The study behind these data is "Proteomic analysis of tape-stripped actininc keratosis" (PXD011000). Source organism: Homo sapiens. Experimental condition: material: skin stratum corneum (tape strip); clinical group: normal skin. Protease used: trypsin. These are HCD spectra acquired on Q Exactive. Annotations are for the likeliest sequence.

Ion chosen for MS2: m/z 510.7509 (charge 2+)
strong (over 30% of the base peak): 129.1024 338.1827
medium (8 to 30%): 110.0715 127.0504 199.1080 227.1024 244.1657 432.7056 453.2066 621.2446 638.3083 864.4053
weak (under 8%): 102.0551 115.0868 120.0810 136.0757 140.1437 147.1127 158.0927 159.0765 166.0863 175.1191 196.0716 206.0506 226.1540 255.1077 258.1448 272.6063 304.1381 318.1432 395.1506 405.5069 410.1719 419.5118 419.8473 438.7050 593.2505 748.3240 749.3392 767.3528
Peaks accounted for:
imm E	102.0551
imm H	110.0715
a1	129.1024
y1	147.1127
internal PE-CO	199.1080
a2	226.1540
internal PE	227.1024
y2	244.1657
internal PC[Carbamidomethyl]H	395.1506
y7^2	432.7056
internal PEPC[Carbamidomethyl]H	621.2446
y5	638.3083
y6-H2O	749.3392
y6	767.3528
y7	864.4053
Call: [Carbamidomethyl]-VPEPC[Carbamidomethyl]HPK [0.90]
Modified residues: carbamidomethylation on the N-terminus and carbamidomethylation on C5; Precursor mass error: +1.4 ppm; Matched intensity: 60%; Bonds covered: 5 of 7; Measured neutral mass: 1019.487 Da